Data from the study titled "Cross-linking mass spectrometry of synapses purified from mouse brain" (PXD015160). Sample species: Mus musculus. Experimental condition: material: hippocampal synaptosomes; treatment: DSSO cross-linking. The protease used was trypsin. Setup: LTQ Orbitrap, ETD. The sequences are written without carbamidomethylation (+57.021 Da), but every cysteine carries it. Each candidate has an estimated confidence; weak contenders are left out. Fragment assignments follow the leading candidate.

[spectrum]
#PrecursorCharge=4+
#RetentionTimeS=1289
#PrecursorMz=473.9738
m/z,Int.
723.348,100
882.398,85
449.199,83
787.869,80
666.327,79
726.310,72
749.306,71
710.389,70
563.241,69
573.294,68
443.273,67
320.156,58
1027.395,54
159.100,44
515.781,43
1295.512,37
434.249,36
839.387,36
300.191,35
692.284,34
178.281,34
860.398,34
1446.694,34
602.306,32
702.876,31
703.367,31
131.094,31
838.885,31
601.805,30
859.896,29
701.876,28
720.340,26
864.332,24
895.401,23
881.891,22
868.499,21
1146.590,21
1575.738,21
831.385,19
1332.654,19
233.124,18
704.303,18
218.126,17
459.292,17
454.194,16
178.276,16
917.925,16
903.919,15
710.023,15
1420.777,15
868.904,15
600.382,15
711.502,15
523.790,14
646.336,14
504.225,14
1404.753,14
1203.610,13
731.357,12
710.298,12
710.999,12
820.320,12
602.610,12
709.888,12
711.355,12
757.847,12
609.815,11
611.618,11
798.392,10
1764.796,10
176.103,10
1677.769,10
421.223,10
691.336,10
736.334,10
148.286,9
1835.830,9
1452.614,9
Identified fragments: 459.292 y4 | 131.094 z1 | 218.126 z2 | 443.273 z4 | 300.191 z5^2+ | 434.249 z8^2+ | 515.781 z9^2+ | 573.294 z10^2+ | 601.805 z11^2+ | 666.327 z12^2+ | 723.348 z13^2+ | 787.869 z14^2+ | 831.385 z15^2+ | 859.896 z16^2+ | 602.610 z17^3+ | 176.103 c2 | 233.124 c3 | 320.156 c4 | 449.199 c5 | 563.241 c6 | 692.284 c7 | 749.306 c8 | 864.332 c9 | 1027.395 c10 | 1295.512 c13 | 726.310 c14^2+ | 838.885 c16^2+ | 882.398 c17^2+ | 600.382 z5+H | 868.499 z8+H | 1146.590 z10+H | 1203.610 z11+H | 1332.654 z12+H | 1446.694 z13+H | 1575.738 z14+H | 602.306 z11^2+ M+1 | 839.387 c16^2+ M+1 | 860.398 z16^2+ M+1
Potential peptides:
  ASGSENEGDYNPGRKPSK (99%)
Modifications: none
Molecular formula: C77H121N25O31
Calculated monoisotopic mass: 1891.8660 Da
Precursor error: +0.0 ppm
Share of listed intensity explained: 69%
Bond coverage: 14 of 17
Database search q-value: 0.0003
From protein: DNA topoisomerase 2-beta (Top2b, Q64511)
Location: 1536-1553
Organism: Mus musculus
Stretches of unproven order: N11-G13, K15-P16